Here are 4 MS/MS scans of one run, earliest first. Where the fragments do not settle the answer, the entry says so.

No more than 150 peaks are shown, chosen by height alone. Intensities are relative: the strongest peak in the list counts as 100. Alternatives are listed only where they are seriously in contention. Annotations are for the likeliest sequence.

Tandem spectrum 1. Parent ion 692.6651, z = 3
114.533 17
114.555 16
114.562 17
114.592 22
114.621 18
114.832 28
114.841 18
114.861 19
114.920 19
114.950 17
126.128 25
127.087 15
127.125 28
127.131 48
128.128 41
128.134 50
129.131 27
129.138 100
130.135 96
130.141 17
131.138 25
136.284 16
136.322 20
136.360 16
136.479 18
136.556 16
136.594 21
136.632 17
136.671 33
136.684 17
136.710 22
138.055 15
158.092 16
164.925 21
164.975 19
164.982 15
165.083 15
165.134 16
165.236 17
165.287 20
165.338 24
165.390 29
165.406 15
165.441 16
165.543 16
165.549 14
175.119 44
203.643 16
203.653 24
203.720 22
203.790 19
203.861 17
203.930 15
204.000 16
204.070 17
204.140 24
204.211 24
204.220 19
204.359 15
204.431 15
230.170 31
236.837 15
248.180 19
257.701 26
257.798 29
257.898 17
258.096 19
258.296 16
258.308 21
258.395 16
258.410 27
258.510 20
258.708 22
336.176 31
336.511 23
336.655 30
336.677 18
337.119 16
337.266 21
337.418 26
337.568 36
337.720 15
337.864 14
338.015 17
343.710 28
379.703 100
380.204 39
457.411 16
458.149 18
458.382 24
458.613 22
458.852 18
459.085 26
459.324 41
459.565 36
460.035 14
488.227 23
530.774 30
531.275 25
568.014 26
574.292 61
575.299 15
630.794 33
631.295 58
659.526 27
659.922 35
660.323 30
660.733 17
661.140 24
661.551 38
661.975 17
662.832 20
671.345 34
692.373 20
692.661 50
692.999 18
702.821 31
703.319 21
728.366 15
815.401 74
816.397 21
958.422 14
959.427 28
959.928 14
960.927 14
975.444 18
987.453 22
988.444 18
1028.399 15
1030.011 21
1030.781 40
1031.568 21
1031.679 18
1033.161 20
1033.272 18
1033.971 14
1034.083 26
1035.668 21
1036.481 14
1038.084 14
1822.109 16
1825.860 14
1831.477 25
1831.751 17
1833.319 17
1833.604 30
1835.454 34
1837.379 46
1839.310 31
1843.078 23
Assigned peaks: y1 +R = 175.119; y6 = 574.292; y7 +P = 671.345; y7^2 = 336.176; y8 +G = 728.366; y9 +S = 815.401; y11 +GD = 987.453; b5^2 = 379.703; b7 +C[+57.0215]G = 975.444; b7^2 = 488.227; b10^2 +LGD = 630.794; b12^2 +SG = 702.821; y1-17 = 158.092; b7-17 = 958.422; tag ion = 230.170; tag reporter = 126.128; tag reporter = 127.125; tag reporter = 127.131; tag reporter = 128.128; tag reporter = 128.134; tag reporter = 129.131; tag reporter = 129.138; tag reporter = 130.135; tag reporter = 130.141; tag reporter = 131.138; y7^2+i = 336.677; b5^2+i = 380.204; y6+i = 575.299; b10^2+i = 631.295; b12^2+i = 703.319; y9+i = 816.397; b7-17+i = 959.427
Rank 1: [+229.1629]-AREGDC[+57.0215]GLGDSGPPGTSGR with an M+1 precursor
Conf.: 0.80
Alternative assignments: -
Observed mass: 2074.973 Da (M+1 peak)

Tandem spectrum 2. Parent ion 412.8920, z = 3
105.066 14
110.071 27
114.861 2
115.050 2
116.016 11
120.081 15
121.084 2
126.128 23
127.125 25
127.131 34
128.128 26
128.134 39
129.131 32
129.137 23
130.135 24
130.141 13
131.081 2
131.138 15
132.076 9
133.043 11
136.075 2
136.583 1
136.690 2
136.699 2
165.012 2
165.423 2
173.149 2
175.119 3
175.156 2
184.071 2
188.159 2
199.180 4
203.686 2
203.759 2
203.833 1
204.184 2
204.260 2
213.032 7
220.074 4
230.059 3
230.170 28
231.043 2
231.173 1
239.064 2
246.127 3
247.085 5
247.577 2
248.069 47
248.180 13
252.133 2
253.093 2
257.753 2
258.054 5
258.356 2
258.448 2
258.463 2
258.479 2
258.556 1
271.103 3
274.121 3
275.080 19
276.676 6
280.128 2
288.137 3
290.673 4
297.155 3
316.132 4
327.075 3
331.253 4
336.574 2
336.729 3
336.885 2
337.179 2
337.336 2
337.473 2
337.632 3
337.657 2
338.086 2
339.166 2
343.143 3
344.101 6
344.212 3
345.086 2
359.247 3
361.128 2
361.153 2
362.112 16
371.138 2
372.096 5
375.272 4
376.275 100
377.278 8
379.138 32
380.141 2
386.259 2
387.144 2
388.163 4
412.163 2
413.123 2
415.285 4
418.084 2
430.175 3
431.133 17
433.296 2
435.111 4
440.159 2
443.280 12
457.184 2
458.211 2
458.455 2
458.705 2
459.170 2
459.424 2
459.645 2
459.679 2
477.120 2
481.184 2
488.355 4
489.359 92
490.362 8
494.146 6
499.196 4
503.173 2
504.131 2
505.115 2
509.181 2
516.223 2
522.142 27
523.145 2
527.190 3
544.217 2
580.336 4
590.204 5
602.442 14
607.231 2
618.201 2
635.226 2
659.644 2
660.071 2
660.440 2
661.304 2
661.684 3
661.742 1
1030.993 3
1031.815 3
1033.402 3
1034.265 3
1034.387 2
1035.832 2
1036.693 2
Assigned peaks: y1 +K[+229.1629] = 376.275; y2 +L = 489.359; y3 +L = 602.442; b2 +SC[+57.0215] = 248.069; b3 +N = 362.112; b4 +C[+57.0215] = 522.142; b5 +L = 635.226; y1-17 = 359.247; b2-18 = 230.059; b3-18 = 344.101; b3-17 = 345.086; b4-18 = 504.131; b4-17 = 505.115; b5-17 = 618.201; a2 = 220.074; a4 = 494.146; a5 = 607.231; internal C[+57.0215]L-28 = 246.127; internal C[+57.0215]N-28 = 247.085; internal C[+57.0215]L = 274.121; internal C[+57.0215]N = 275.080; internal NC[+57.0215]L = 388.163; internal C[+57.0215]NC[+57.0215] = 435.111; C(cam) immonium = 133.043; tag ion = 230.170; tag reporter = 126.128; tag reporter = 127.125; tag reporter = 127.131; tag reporter = 128.128; tag reporter = 128.134; tag reporter = 129.131; tag reporter = 129.137; tag reporter = 130.135; tag reporter = 130.141; tag reporter = 131.138; tag ion+i = 231.173; y1+i = 377.278; y2+i = 490.362; b4+i = 523.145
Rank 1: SC[+57.0215]NC[+57.0215]LLLK[+229.1629]
Conf.: 0.99
Alternative assignments: -
Precursor error: -2.2 ppm | From protein: Alpha-enolase (Eno1, P17182) | Residues: 336-343 | Species: Mus musculus | Observed mass: 1235.654 Da

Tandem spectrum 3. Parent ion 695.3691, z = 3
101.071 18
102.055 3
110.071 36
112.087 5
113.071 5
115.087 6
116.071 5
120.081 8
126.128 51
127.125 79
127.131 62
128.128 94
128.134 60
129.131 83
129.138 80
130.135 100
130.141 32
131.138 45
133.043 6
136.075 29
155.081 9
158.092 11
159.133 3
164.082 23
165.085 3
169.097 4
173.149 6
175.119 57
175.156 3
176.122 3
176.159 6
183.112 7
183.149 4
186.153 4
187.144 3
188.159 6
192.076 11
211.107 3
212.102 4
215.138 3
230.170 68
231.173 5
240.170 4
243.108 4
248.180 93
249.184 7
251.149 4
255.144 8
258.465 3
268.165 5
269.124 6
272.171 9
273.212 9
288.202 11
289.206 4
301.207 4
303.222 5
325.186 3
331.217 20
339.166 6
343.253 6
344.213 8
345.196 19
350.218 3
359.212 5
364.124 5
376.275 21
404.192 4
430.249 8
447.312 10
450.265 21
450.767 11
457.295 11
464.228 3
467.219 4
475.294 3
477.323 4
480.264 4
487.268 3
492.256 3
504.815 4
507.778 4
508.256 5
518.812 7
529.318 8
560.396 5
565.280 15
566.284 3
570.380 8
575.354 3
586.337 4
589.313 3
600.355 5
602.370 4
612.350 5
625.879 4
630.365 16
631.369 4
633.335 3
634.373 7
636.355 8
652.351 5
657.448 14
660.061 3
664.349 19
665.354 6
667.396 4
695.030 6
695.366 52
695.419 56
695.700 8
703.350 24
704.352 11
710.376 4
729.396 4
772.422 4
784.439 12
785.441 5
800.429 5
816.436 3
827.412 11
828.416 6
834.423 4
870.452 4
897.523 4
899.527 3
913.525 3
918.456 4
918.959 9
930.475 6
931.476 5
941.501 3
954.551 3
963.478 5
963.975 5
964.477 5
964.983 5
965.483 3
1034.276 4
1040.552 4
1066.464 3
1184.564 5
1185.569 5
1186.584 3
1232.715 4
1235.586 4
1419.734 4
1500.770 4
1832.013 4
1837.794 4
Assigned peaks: y1 +R = 175.119; y2 +P = 272.171; y4 +GY = 492.256; y6 +PN = 703.350; y7 +L = 816.436; y8 +N = 930.475; b1 +[+229.1629]-T = 331.217; b3 +PT = 529.318; b4 +T = 630.365; b6 +PG = 784.439; b7 +L = 897.523; b8 +G = 954.551; y1-17 = 158.092; y2-17 = 255.144; b4-18 = 612.350; a1 = 303.222; a4 = 602.370; precursor^3 = 695.366; internal PGL = 268.165; internal PNG = 269.124; internal NLP = 325.186; R-17 immonium = 112.087; Y immonium = 136.075; tag ion = 230.170; tag reporter = 126.128; tag reporter = 127.125; tag reporter = 127.131; tag reporter = 128.128; tag reporter = 128.134; tag reporter = 129.131; tag reporter = 129.138; tag reporter = 130.135; tag reporter = 130.141; tag reporter = 131.138; y1+i = 176.122; tag ion+i = 231.173; b4+i = 631.369; precursor^3+i = 695.700; y6+i = 704.352; b6+i = 785.441; y8+i = 931.476
Rank 1: [+229.1629]-TPTTPGLGAQ[+0.9840]NLPNGYPR
Conf.: 0.70
Alternative assignments: [+229.1629]-TPTTPGLGAQNLPNGYPR with an M+1 precursor 0.10; [+229.1629]-TPTTPGLGAQN[+0.9840]LPNGYPR 0.10
Either deamidation, or the instrument picked a heavier isotope.
From protein: Fibroblast growth factor receptor substrate 2 (Frs2, Q8C180) | Residues: 135-152 | Species: Mus musculus | Observed mass: 2083.085 Da

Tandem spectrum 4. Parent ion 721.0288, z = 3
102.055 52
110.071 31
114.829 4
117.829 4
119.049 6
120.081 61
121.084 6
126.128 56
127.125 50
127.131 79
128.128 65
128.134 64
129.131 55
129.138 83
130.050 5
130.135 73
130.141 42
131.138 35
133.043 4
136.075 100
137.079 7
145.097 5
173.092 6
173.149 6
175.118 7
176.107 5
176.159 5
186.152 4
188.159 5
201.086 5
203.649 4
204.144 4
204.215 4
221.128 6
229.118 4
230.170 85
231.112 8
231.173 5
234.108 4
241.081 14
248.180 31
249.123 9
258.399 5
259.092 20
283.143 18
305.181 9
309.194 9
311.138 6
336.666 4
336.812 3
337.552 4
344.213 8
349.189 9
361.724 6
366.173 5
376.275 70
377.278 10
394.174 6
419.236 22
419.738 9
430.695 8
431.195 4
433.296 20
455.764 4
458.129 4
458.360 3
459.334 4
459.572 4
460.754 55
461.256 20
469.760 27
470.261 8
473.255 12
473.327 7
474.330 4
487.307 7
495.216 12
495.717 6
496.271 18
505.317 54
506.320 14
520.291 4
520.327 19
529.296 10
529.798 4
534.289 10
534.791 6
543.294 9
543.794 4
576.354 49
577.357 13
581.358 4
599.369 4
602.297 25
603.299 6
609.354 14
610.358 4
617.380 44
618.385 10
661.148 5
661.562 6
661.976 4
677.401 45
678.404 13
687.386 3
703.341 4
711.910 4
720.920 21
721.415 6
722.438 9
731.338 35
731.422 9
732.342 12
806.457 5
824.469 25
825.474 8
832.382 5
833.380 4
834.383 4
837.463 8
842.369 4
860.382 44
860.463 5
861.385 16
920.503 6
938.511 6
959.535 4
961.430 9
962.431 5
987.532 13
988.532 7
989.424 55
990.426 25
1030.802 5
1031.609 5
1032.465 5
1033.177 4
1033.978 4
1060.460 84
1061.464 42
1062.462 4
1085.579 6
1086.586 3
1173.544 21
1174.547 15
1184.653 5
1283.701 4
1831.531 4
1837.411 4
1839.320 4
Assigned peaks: y1 +K[+229.1629] = 376.275; y2 +E = 505.317; y3 +A = 576.354; y4 +T = 677.401; y5 +F = 824.469; y6 +Y = 987.532; b1 +[+229.1629]-N = 344.213; b2 +E = 473.255; b3 +E = 602.297; b4 +E = 731.338; b5 +E = 860.382; b6 +E = 989.424; b7 +A = 1060.460; b8 +I = 1173.544; y2-18 = 487.307; y5-18 = 806.457; b5-18 = 842.369; a4 = 703.341; a5 = 832.382; a6 = 961.430; a7 = 1032.465; internal TA-28 = 145.097; internal TA = 173.092; internal EA = 201.086; internal FT-28 = 221.128; internal FT-18 = 231.112; internal EE-18 = 241.081; internal FT = 249.123; internal EE = 259.092; internal YF-28 = 283.143; internal YF = 311.138; E immonium = 102.055; F immonium = 120.081; Y immonium = 136.075; tag ion = 230.170; tag reporter = 126.128; tag reporter = 127.125; tag reporter = 127.131; tag reporter = 128.128; tag reporter = 128.134; tag reporter = 129.131; tag reporter = 129.138; tag reporter = 130.135; tag reporter = 130.141; tag reporter = 131.138; F immonium+i = 121.084; Y immonium+i = 137.079; tag ion+i = 231.173; y1+i = 377.278; y2+i = 506.320; y3+i = 577.357; b3+i = 603.299; y4+i = 678.404; b4+i = 732.342; y5+i = 825.474; a5+i = 833.380; a5+2i = 834.383; b5+i = 861.385; a6+i = 962.431; y6+i = 988.532; b6+i = 990.426; b7+i = 1061.464; b7+2i = 1062.462; b8+i = 1174.547
Rank 1: [+229.1629]-NEEEEEAIYFTAEK[+229.1629] with an M+1 precursor
Conf.: 0.99
Alternative assignments: -
From protein: Stromal interaction molecule 2 (Stim2, P83093) | Residues: 573-586 | Species: Mus musculus | Observed mass: 2160.065 Da (M+1 peak)

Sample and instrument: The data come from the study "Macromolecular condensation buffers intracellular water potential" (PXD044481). The origin of the sample is Mus musculus. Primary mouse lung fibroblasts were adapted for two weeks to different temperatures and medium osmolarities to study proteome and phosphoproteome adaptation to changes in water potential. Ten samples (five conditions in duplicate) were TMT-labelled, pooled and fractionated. Lysis in urea, Lys-C/trypsin digestion, TMT10plex labelling, pooled, basic pH reverse-phase fractionation into 18 fractions, nanoLC-MS/MS on Q Exactive Plus, data-dependent acquisition. Proteins were cut into peptides with trypsin. Fragmentation = HCD.